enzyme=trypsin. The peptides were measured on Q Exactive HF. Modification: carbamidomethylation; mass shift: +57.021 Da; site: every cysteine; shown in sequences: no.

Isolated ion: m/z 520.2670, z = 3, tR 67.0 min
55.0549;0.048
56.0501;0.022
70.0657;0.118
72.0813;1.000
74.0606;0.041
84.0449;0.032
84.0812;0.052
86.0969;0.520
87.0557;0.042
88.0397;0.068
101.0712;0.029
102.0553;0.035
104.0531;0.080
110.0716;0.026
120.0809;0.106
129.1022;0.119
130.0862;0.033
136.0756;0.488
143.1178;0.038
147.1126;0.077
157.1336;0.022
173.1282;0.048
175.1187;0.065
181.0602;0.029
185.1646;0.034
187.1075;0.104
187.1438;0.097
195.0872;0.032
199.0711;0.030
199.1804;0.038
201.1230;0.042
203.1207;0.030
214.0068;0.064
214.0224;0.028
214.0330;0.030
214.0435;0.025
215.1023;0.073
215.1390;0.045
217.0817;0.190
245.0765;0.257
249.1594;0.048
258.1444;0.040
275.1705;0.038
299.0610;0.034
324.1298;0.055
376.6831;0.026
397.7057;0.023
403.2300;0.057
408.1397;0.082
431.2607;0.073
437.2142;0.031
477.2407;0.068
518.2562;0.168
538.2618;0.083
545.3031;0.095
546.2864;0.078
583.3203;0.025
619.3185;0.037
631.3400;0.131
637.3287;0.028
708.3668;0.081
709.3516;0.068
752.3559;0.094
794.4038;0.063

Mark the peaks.
72.08  imm V
86.10  imm L/I
136.08  imm Y
129.10  y1-H2O
187.11  int VD-CO
187.14  int LT-CO
545.30  y5
752.36  b7
538.26  b5
708.37  y6
147.11  y1
431.26  y4
215.10  int VD
88.04  imm D
324.13  b3
84.08  imm K-NH3
173.13  int TV-CO
215.14  int LT
201.12  int TV
87.06  imm N
74.06  y1²⁺
258.14  y2-NH3
275.17  y2
619.32  b6-H2O
102.06  imm E
130.09  y1-NH3
84.04  imm E-H2O
195.09  b2
437.21  b4
101.07  imm Q
637.33  b6
110.07  imm H
376.68  b7²⁺

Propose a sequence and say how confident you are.
GHELTVDVYNGVQK
Reliability: 99%

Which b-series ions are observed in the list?
b2, b3, b4, b5, b6 and b7.

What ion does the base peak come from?
The identity of the m/z 72.0813 peak is imm V: the immonium ion of valine.

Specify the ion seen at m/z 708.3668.
m/z 708.3668 represents y6, namely the last 6 residues (YNGVQK), charge 1+.